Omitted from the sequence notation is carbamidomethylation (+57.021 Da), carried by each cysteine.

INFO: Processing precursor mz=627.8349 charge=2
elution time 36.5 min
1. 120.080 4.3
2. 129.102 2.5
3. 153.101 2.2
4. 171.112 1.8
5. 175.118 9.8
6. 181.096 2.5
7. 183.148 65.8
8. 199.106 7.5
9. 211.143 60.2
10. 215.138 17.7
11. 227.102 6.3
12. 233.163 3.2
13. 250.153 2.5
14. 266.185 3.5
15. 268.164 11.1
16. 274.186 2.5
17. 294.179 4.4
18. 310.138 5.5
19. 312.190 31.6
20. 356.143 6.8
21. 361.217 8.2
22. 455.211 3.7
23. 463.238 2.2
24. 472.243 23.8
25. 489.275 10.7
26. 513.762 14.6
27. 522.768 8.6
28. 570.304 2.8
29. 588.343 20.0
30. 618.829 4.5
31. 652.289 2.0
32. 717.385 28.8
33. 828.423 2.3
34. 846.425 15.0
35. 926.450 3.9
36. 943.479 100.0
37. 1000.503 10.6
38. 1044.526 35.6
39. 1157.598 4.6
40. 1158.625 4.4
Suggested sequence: PLTPEEVQSVR
Est. probability: 0.99
PTMs: none | Calculated mass: 1253.6616 Da | Explained intensity: 90% | Bond coverage: 9 of 10 | Neutral mass: 1253.655 Da
Peak annotations:
175.118,y(1)
274.186,y(2)
361.217,y(3)
489.275,y(4)
588.343,y(5)
717.385,y(6)
846.425,y(7)
943.479,y(8)
472.243,y(8)^2+
1044.526,y(9)
522.768,y(9)^2+
211.143,b(2)
312.190,b(3)
828.423,y(7)-H2O
926.450,y(8)-NH3
463.238,y(8)-H2O^2+
513.762,y(9)-H2O^2+
570.304,y(10)-H2O^2+
294.179,b(3)-H2O
183.148,a(2)
618.829,p-H2O^2+
171.112,int. TP-CO
181.096,int. TP-H2O
199.106,int. TP
215.138,int. LT
227.102,int. PE
356.143,int. PEE
455.211,int. PEEV

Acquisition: Biological source: Homo sapiens. Fragmentation mode: HCD.